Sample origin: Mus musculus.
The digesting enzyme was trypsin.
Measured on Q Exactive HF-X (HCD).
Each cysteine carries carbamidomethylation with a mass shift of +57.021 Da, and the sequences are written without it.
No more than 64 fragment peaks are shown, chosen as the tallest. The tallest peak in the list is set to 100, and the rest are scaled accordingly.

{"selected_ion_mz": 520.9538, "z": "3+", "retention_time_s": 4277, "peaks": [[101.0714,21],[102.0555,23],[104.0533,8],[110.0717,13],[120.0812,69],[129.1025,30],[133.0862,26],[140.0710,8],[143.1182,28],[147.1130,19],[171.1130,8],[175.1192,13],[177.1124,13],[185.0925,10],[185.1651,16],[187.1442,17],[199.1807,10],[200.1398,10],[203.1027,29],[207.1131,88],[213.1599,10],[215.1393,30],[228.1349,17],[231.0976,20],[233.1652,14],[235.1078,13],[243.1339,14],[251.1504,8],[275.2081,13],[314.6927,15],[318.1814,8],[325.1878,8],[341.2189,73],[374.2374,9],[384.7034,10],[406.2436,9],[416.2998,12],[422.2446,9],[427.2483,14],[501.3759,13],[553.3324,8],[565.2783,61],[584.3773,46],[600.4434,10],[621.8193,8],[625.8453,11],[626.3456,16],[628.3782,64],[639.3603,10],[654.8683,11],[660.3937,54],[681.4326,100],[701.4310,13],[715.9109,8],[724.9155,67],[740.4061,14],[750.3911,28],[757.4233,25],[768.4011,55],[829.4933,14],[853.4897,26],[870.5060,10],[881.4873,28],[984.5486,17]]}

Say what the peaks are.
175.1192 = y1 +R, 416.2998 = y3 +IK, 628.3782 = y5 +PD, 314.6927 = y5²⁺, 757.4233 = y6 +E, 870.5060 = y7 +I, 984.5486 = y8 +N, 235.1078 = b2 +SF, 200.1398 = y3-NH3²⁺, 654.8683 = y11-H2O²⁺, 207.1131 = a2, 341.2189 = internal-INI, 101.0714 = imm Q, 102.0555 = imm E, 120.0812 = imm F

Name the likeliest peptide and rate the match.
SFQTINIEPDIKR
Est. probability: 99%
Likely co-fragmented peptide: IEGRPGASLPPLNLK (3+), giving 147.1130 = y1, 243.1339 = b2, 374.2374 = y3, 584.3773 = y5, 681.4326 = y6, 768.4011 = b8, 881.4873 = b9